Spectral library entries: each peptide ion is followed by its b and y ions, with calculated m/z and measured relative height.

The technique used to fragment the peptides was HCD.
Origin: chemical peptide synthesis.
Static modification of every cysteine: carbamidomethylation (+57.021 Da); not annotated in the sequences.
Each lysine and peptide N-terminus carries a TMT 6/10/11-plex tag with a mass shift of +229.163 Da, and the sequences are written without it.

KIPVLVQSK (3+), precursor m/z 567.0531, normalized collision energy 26
294.218 4 [b1²⁺]
296.187 3 [y3²⁺]
345.721 3 [y4²⁺]
350.760 40 [b2²⁺]
376.276 18 [y1]
448.820 51 [b4²⁺]
463.308 34 [y2]
500.324 9 [y7²⁺]
505.362 62 [b5²⁺]
554.897 100 [b6²⁺]
591.366 53 [y3]
618.926 49 [b7²⁺]
690.435 24 [y4]
700.512 4 [b2]
803.519 21 [y5]
896.633 4 [b4]
999.640 21 [y7]
1009.717 4 [b5]
1108.786 3 [b6]

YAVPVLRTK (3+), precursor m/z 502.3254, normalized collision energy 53
376.276 21 [y1]
393.234 61 [b1]
464.271 100 [b2]
471.819 2 [y6²⁺]
477.323 19 [y2]
563.339 56 [b3]
660.392 2 [b4]
759.460 2 [b5]
942.630 4 [y6]

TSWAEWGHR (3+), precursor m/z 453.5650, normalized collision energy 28
156.593 3 [y2²⁺]
175.119 21 [y1]
185.103 6 [y3²⁺]
278.143 24 [y4²⁺]
312.178 13 [y2]
331.218 6 [b1]
342.664 7 [y5²⁺]
369.199 86 [y3]
378.183 10 [y6²⁺]
418.250 36 [b2]
555.279 100 [y4]
592.788 1 [b8²⁺]
604.329 63 [b3]
675.366 62 [b4]
684.321 50 [y5]
755.358 17 [y6]
804.409 52 [b5]
1047.510 1 [b7]

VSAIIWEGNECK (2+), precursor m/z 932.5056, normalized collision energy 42
329.239 38 [b1]
376.276 18 [y1]
416.271 55 [b2]
487.308 100 [b3]
536.306 24 [y2]
600.392 71 [b4]
665.349 8 [y3]
713.476 28 [b5]
779.392 4 [y4]
836.413 19 [y5]
899.555 4 [b6]
965.456 10 [y6]
1028.598 3 [b7]
1151.535 11 [y7]
1264.619 5 [y8]
1377.703 1 [y9]
1535.773 1 [y11]

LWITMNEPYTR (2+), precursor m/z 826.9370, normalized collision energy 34
175.119 31 [y1]
276.167 8 [y2]
343.254 97 [b1]
529.334 57 [b2]
536.283 100 [y4]
642.418 37 [b3]
665.325 5 [y5]
743.465 23 [b4]
779.368 9 [y6]
874.506 14 [b5]
910.409 11 [y7]
988.549 15 [b6]
1011.456 42 [y8]
1117.591 46 [b7]
1124.541 29 [y9]
1310.620 43 [y10]
1377.707 3 [b9]
1478.755 3 [b10]

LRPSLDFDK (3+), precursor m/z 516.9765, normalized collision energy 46
250.181 16 [b2²⁺]
298.708 11 [b3²⁺]
342.224 15 [b4²⁺]
343.254 36 [b1]
376.276 100 [y1]
398.766 3 [b5²⁺]
456.279 79 [b6²⁺]
491.303 54 [y2]
499.355 11 [b2]
529.813 3 [b7²⁺]
587.327 22 [b8²⁺]
638.371 41 [y3]
683.440 6 [b4]
753.398 29 [y4]
796.524 4 [b5]
866.482 5 [y5]
911.551 28 [b6]
953.514 5 [y6]
1050.567 10 [y7]
1058.620 2 [b7]
1173.646 7 [b8]

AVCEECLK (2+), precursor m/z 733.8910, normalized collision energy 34
301.207 100 [b1]
376.276 77 [y1]
400.276 73 [b2]
489.360 23 [y2]
534.257 1 [y6²⁺]
560.306 24 [b3]
649.390 36 [y3]
689.349 29 [b4]
778.433 33 [y4]
818.392 29 [b5]
907.476 17 [y5]
978.422 21 [b6]
1067.506 40 [y6]
1091.506 16 [b7]
1166.575 29 [y7]